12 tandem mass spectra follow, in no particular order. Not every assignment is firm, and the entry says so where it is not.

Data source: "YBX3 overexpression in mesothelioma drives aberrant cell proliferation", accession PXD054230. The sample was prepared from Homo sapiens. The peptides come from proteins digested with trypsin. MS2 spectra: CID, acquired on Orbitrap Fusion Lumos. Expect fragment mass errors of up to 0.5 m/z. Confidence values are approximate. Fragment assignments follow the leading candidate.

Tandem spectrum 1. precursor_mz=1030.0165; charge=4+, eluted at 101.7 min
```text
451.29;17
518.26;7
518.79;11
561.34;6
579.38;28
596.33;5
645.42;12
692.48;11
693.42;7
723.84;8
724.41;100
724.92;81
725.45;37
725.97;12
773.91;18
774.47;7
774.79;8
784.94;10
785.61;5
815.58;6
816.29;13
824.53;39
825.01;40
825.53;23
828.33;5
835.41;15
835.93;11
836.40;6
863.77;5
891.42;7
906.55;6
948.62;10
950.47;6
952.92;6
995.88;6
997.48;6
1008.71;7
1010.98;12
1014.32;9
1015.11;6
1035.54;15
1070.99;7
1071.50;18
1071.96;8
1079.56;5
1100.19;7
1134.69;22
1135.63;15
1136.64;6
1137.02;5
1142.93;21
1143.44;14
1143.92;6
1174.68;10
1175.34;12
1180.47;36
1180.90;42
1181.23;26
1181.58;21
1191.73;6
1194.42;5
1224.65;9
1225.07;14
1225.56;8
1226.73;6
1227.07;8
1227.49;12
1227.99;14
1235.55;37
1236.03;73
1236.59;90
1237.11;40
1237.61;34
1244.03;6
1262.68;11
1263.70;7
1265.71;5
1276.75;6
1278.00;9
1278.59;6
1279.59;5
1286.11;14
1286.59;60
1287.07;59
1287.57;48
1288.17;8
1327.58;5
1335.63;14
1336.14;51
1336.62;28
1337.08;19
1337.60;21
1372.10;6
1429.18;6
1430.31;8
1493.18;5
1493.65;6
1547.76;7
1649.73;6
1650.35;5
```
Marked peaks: 451.29 = y1+, 561.34 = y2-H2O+, 579.38 = y2+, 645.42 = b3+, 692.48 = y3+, 724.41 = b11++, 774.47 = b4-H2O+, 824.53 = b13++, 906.55 = b5+, 948.62 = y5+, 1035.54 = b6+, 1071.50 = y15++, 1079.56 = y6+, 1134.69 = b7+, 1135.63 = b7+ iso1, 1174.68 = b8-NH3+, 1191.73 = b8+, 1236.03 = y18++, 1262.68 = b9+, 1263.70 = b9+ iso1, 1265.71 = y8-H2O+, 1286.59 = y19++, 1335.63 = y20++
First choice: [TMTpro]-VLQFNEVGANAVTPMTPENFTSC[Carbamidomethyl]GFMQQIQK[TMTpro] + a sodium ion in place of a proton (+21.982 Da) (site open) (uncertain, 40%)
Measured neutral mass: 4116.037 Da

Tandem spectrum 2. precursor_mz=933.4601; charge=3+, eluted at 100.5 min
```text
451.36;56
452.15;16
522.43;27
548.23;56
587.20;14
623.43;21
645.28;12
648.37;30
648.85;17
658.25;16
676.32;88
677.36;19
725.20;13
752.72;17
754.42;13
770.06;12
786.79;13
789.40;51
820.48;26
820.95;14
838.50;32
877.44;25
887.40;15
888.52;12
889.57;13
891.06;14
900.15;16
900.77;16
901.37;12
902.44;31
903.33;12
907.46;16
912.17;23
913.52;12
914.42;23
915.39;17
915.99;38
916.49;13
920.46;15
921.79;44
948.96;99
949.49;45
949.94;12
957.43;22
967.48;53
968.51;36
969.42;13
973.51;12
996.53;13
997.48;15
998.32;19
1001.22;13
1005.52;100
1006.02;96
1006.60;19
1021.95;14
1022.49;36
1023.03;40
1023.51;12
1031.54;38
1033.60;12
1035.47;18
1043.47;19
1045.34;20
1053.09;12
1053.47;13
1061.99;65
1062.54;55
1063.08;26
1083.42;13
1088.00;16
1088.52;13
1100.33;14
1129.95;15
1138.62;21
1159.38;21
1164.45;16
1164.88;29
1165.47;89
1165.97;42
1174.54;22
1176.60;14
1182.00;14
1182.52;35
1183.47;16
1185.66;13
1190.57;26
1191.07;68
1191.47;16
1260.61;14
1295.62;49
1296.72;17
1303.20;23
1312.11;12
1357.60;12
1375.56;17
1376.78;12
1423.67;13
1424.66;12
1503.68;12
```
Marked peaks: 548.23 = y4+, 658.25 = y5-H2O+, 676.32 = y5+, 677.36 = y5+ iso1, 770.06 = b11++, 789.40 = y6+, 820.48 = b5-H2O+ or b12++, 838.50 = b5+, 902.44 = y7+, 903.33 = y7+ iso1, 948.96 = b14++, 967.48 = b6+, 968.51 = b6+ iso1, 1005.52 = b15++, 1031.54 = y8+, 1061.99 = b16++, 1182.52 = b8+, 1183.47 = b8+ iso1, 1191.07 = b18++, 1260.61 = y10+, 1295.62 = b9+, 1296.72 = b9+ iso1, 1375.56 = y11+, 1423.67 = b10+, 1424.66 = b10+ iso1, 1503.68 = y12+
First choice: [TMTpro]-DFSALESQLQDTQELLQEEN[Deamidated]R (favoured, 80%); or [TMTpro]-DFSALESQLQDTQELLQ[Deamidated]EENR (outside chance, 10%)
Too few site-determining ions to place the modification firmly.
Measured neutral mass: 2797.358 Da

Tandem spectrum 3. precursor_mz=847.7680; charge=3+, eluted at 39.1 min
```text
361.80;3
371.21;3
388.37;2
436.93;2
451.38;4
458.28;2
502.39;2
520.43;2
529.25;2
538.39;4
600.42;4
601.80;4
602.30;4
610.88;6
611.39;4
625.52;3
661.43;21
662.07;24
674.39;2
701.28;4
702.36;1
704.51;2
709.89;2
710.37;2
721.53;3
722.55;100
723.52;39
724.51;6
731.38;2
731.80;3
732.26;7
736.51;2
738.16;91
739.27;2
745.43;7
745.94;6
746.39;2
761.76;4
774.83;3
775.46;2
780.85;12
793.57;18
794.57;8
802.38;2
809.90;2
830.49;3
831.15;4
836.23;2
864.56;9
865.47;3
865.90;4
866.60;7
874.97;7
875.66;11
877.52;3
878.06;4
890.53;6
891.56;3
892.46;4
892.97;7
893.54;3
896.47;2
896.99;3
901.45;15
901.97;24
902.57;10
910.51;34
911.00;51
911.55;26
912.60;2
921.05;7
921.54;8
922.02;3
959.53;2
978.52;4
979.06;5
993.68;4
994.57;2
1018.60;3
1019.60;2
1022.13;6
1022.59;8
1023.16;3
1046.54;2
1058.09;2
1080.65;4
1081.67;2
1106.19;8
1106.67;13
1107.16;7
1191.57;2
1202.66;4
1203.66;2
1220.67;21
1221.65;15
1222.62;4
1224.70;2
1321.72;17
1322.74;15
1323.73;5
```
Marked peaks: 451.38 = y1+, 520.43 = y2-H2O+, 538.39 = y2+, 610.88 = b10++, 625.52 = y3+, 661.43 = y11++, 701.28 = b8+, 702.36 = b8+ iso1, 704.51 = y4-H2O+, 722.55 = y4+, 723.52 = y4+ iso1, 731.38 = b13++, 738.16 = y17+++, 780.85 = y19+++, 793.57 = y5+, 794.57 = y5+ iso1, 864.56 = y6+, 865.47 = y6+ iso1, 874.97 = b16++, 877.52 = y12++, 901.45 = b17-H2O++, 910.51 = b17++, 921.05 = y13++, 1022.13 = y15++, 1080.65 = y8+, 1081.67 = y8+ iso1, 1106.19 = y17++, 1202.66 = b10-H2O+, 1220.67 = b10+, 1221.65 = b10+ iso1, 1224.70 = y10+, 1321.72 = y11+, 1322.74 = y11+ iso1
First choice: SDGAPASDSK[TMTpro]PGSSEAAPSSK[TMTpro] (secure, 99%)
Backbone bonds with an ion: 14 of 20; Measured neutral mass: 2540.282 Da

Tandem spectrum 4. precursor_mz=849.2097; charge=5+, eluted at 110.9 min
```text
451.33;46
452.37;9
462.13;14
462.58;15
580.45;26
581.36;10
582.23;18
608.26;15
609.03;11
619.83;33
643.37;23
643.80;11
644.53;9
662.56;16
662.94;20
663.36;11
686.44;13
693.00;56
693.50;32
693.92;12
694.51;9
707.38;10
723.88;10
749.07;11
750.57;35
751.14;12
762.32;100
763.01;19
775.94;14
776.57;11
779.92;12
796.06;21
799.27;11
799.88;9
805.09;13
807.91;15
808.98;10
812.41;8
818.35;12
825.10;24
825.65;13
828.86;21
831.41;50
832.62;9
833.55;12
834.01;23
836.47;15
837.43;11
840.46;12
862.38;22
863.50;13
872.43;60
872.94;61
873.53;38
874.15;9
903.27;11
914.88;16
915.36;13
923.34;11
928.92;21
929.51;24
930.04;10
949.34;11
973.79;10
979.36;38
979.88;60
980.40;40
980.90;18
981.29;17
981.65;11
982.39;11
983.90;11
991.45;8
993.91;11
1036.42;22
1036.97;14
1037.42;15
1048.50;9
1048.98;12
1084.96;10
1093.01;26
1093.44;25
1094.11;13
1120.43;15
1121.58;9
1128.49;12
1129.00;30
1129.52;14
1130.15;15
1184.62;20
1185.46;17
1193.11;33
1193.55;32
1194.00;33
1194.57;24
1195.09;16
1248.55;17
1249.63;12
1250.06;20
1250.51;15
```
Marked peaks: 693.00 = b7++, 750.57 = b8++, 872.94 = b10++, 914.88 = y15++ or y23+++, 979.88 = y16++, 1093.01 = y18++, 1129.00 = y19++, 1193.11 = y20++
First choice: [TMTpro]-K[TMTpro]ADYQAVDDEIEANLEEFDISEDDIDDGFRR picked at isotope +1 (probable, 95%)
Backbone bonds with an ion: 7 of 30; Measured neutral mass: 4241.012 Da (M+1 peak)

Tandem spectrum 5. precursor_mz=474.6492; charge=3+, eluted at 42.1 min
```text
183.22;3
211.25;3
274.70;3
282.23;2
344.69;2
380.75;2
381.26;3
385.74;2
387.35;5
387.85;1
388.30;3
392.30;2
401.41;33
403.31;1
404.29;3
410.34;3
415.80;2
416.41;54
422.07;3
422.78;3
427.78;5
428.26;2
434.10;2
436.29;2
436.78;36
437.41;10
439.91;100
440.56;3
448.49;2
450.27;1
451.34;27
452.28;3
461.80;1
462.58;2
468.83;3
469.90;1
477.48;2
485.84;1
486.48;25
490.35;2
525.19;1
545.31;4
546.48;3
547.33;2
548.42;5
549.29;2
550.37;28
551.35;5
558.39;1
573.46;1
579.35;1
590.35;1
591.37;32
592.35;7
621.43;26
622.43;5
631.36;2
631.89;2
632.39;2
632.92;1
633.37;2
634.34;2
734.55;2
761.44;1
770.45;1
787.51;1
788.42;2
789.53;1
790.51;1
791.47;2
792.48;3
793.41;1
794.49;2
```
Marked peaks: 401.41 = b5++, 416.41 = y5++, 436.78 = b6++, 451.34 = y1+, 452.28 = y1+ iso1, 486.48 = b7++, 550.37 = y2+, 551.35 = y2+ iso1, 591.37 = b3+, 592.35 = b3+ iso1, 621.43 = y3+, 622.43 = y3+ iso1, 734.55 = y4+
First choice: TGK[TMTpro]PIAVK[TMTpro] (secure, 99%)
Backbone bonds with an ion: 5 of 7; Measured neutral mass: 1420.926 Da

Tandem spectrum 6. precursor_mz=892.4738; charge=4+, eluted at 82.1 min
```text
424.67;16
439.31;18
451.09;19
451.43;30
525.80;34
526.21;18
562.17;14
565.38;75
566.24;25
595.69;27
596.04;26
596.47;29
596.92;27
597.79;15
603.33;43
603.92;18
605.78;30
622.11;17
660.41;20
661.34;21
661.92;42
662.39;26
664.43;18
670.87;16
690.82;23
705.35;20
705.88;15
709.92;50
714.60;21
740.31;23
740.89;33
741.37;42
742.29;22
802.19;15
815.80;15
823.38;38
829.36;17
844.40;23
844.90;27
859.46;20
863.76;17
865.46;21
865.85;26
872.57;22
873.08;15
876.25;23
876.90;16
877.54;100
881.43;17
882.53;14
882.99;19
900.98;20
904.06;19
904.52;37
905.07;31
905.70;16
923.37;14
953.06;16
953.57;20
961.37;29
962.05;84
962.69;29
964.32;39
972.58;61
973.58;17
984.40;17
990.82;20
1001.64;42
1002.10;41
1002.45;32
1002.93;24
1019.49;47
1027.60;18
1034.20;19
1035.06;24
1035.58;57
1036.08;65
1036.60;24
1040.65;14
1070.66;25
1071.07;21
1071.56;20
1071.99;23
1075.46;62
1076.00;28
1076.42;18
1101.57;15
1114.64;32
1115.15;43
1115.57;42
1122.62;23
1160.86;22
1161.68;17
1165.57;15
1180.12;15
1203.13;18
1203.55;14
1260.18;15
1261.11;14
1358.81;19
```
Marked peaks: 451.43 = y1+, 603.33 = b3-H2O+, 823.38 = b13++, 904.52 = y10++, 923.37 = y5+, 962.05 = y11++, 1035.58 = y12++, 1071.07 = y13++, 1114.64 = y14++, 1165.57 = y7+, 1180.12 = y15++
First choice: [TMTpro]-QSTQVMAASMSAFDPLK[TMTpro]NQDEIN[Deamidated]K[TMTpro] (outside chance, 25%); or [TMTpro]-QSTQVMAASMSAFDPLK[TMTpro]N[Deamidated]QDEINK[TMTpro] (outside chance, 15%); or [TMTpro]-QSTQVMAASMSAFDPLK[TMTpro]NQ[Deamidated]DEINK[TMTpro] (outside chance, 10%); or [TMTpro]-QSTQVMAASMSAFDPLK[TMTpro]NQDEINK[TMTpro] picked at isotope +1 (outside chance, 5%)
Measured neutral mass: 3565.866 Da

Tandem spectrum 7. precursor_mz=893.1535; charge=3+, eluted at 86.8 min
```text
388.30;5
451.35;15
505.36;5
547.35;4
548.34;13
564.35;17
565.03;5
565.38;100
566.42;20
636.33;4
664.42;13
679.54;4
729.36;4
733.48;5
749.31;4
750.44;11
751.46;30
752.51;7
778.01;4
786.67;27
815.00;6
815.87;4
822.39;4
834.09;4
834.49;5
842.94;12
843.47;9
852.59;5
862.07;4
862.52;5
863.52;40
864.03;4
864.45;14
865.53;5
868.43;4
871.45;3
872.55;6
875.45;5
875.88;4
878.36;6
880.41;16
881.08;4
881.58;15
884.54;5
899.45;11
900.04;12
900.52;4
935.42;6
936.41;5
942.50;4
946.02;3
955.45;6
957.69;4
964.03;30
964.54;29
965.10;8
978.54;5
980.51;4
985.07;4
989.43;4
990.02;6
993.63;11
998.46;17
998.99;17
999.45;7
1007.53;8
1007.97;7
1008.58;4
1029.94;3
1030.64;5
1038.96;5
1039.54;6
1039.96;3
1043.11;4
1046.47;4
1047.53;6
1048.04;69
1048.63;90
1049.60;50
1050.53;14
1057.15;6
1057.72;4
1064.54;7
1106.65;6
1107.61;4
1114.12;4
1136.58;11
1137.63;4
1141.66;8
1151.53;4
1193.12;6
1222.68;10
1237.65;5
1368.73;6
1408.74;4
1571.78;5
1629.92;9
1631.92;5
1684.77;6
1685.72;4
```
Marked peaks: 451.35 = y1+, 505.36 = b2+, 547.35 = y2-H2O+, 548.34 = y2-NH3+, 564.35 = a3+, 565.38 = y2+, 566.42 = y2+ iso1, 664.42 = y3+, 679.54 = b4+, 733.48 = y4-H2O+, 750.44 = b5+, 751.46 = y4+, 752.51 = y4+ iso1, 786.67 = b13++, 815.00 = y12++, 842.94 = b14++, 862.52 = y5-H2O+, 863.52 = b6+, 880.41 = y5+, 964.03 = b16++, 978.54 = b7+, 993.63 = y6+, 998.46 = b17-H2O++, 1007.53 = b17++, 1048.04 = b18-H2O++, 1057.15 = b18++, 1106.65 = y7+, 1107.61 = y7+ iso1, 1114.12 = b19++, 1136.58 = b9+, 1137.63 = b9+ iso1, 1237.65 = b10+, 1408.74 = b12+, 1571.78 = b13+
First choice: [TMTpro]-SLSSAIN[Deamidated]ASTGNYLLESVNK[TMTpro] (probable, 95%)
Backbone bonds with an ion: 16 of 19; Measured neutral mass: 2676.439 Da

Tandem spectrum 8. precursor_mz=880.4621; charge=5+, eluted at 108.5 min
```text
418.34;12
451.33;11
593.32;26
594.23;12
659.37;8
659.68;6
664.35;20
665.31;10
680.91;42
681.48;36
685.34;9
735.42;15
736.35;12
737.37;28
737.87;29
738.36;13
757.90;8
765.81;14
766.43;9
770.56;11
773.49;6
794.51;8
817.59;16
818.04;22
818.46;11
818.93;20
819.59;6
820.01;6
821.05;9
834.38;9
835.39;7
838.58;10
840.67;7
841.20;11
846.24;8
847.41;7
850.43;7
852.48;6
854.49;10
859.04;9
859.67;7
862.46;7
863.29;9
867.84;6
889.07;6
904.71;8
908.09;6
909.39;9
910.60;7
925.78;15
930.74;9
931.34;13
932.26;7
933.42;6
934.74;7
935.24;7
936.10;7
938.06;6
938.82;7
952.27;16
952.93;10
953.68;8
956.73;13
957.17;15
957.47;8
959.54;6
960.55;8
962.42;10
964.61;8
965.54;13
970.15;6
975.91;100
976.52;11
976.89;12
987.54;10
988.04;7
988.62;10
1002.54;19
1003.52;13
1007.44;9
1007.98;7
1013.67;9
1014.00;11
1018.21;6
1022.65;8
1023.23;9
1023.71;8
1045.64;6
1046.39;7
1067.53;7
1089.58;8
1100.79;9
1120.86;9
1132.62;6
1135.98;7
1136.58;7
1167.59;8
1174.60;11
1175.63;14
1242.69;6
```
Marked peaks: 418.34 = b1+, 593.32 = y5+, 594.23 = y5+ iso1, 664.35 = y6+, 665.31 = y6+ iso1, 680.91 = b8++, 735.42 = y7+, 737.37 = y15++ or b9++, 773.49 = b4+, 834.38 = y8+, 959.54 = b5+, 975.91 = y29+++, 1002.54 = y10+, 1003.52 = y10+ iso1, 1089.58 = y11+, 1174.60 = b7+
First choice: [TMTpro]-LPEEWSQWLGGSSWPGYVRPLPPAAIESPAVAAPAYSR picked at isotope +1 (probable, 95%)
Backbone bonds with an ion: 12 of 37; Measured neutral mass: 4397.274 Da (M+1 peak)

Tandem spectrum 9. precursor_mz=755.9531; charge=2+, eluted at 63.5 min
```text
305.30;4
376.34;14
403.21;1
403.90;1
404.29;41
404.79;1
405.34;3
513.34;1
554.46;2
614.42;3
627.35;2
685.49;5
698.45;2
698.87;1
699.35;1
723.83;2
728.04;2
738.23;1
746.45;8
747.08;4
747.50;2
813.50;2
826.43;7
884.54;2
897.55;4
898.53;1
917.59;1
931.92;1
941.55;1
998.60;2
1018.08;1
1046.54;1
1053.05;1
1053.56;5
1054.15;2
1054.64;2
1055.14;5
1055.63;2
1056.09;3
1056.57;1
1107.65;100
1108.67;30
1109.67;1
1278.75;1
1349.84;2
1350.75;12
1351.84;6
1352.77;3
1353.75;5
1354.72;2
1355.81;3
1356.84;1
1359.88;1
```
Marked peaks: 376.34 = a1+, 404.29 = b1+, 513.34 = y5+, 614.42 = b3+, 685.49 = b4+, 747.08 = precursor-H2O++, 826.43 = y10+, 884.54 = b7+, 897.55 = y11+, 898.53 = y11+ iso1, 941.55 = b8+, 998.60 = b9+, 1107.65 = y13+, 1108.67 = y13+ iso1
First choice: [TMTpro]-VPLAGAAGGPGIGR[Methyl] (favoured, 80%)
Measured neutral mass: 1509.892 Da

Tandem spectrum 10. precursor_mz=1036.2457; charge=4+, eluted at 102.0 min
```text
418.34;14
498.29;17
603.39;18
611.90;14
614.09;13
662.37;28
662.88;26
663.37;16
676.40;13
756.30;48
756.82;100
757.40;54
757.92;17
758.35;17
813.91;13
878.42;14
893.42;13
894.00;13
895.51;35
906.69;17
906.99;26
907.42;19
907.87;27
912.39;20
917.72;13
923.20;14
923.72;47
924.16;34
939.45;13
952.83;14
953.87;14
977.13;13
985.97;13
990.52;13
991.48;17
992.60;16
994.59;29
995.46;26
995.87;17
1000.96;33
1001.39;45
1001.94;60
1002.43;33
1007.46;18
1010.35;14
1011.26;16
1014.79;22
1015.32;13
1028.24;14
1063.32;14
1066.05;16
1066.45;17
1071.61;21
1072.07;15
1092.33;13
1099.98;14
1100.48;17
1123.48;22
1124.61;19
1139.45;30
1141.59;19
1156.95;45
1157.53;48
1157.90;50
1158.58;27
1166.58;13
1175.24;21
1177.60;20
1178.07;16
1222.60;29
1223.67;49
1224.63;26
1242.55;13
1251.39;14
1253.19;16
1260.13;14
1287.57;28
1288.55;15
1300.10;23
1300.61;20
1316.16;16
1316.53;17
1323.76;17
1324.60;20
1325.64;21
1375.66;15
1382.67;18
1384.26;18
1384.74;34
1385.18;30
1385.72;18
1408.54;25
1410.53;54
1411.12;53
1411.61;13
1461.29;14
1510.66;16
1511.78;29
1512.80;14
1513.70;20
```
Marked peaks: 418.34 = b1+, 756.30 = y14++, 878.42 = y8+, 895.51 = b5+, 906.69 = y17++, 994.59 = b6+, 1139.45 = y10+, 1177.60 = y22++, 1222.60 = b8+, 1323.76 = b9+ or y24++, 1511.78 = y14+, 1512.80 = y14+ iso1
First choice: [TMTpro]-IYEGQVEVTGDEYNVESIDGQPGAFTC[Carbamidomethyl]YLDAGLAR picked at isotope +1 (favoured, 65%); or [TMTpro]-IYEGQVEVTGDEYN[Deamidated]VESIDGQPGAFTC[Carbamidomethyl]YLDAGLAR (outside chance, 10%)
Measured neutral mass: 4140.954 Da (M+1 peak)

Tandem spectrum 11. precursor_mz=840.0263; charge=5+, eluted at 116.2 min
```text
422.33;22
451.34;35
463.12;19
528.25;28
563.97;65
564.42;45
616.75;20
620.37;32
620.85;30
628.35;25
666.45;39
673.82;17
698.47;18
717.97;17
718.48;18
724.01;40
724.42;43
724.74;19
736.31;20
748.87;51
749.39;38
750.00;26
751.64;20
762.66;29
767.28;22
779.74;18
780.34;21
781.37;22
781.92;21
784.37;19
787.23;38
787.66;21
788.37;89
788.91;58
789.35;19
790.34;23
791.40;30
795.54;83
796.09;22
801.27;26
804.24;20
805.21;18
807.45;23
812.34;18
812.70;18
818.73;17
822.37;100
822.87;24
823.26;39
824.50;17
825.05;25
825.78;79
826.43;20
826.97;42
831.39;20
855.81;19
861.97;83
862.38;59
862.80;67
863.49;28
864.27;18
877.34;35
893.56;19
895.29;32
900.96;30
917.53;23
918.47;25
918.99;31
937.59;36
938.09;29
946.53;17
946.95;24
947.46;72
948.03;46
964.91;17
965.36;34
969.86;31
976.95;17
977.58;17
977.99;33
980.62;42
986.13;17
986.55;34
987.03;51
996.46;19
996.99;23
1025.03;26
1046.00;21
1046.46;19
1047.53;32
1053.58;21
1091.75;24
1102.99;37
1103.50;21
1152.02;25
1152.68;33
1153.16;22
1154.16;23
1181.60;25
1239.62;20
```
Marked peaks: 451.34 = y1+, 807.45 = b5-H2O+, 1046.00 = b16++, 1102.99 = b17++, 1152.02 = b18++, 1239.62 = b9+
First choice: [TMTpro]-FQSSAVMALQEAC[Carbamidomethyl]EAYLVGLFEDTNLC[Carbamidomethyl]AIHAK[TMTpro] picked at isotope +1 (uncertain, 50%); or [TMTpro]-FQSSAVMALQEAC[Carbamidomethyl]EAYLVGLFEDTN[Deamidated]LC[Carbamidomethyl]AIHAK[TMTpro] (outside chance, 25%)
Deamidation and a 13C precursor both add about 1 Da.
Measured neutral mass: 4195.095 Da (M+1 peak)

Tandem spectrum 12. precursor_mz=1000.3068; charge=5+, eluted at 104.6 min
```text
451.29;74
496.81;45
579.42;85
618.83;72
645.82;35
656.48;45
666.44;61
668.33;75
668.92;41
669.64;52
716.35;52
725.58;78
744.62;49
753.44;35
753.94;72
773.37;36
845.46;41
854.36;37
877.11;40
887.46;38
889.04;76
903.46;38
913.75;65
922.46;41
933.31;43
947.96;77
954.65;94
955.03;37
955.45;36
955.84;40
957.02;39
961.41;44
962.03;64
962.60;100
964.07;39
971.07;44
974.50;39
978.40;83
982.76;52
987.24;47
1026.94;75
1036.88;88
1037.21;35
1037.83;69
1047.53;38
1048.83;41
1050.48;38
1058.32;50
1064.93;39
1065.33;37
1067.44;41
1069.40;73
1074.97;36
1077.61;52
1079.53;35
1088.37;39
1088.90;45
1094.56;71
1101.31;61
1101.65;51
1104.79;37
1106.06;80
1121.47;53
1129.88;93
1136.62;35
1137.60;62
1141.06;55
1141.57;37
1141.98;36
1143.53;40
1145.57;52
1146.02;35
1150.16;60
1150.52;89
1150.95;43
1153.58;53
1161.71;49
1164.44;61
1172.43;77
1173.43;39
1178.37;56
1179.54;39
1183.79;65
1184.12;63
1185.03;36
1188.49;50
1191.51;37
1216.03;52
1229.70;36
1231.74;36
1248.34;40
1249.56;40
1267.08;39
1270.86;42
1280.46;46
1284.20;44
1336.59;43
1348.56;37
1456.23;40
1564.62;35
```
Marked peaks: 451.29 = y1+, 579.42 = y2+, 666.44 = y3+, 716.35 = b4+, 845.46 = b5+, 854.36 = y5+, 1121.47 = b7+
First choice: [TMTpro]-QALVEFEDVLGAC[Carbamidomethyl]NAVNYAADNQIYIAGHPAFVNYSTSQK[TMTpro] picked at isotope +1 (uncertain, 55%)
Measured neutral mass: 4996.498 Da (M+1 peak)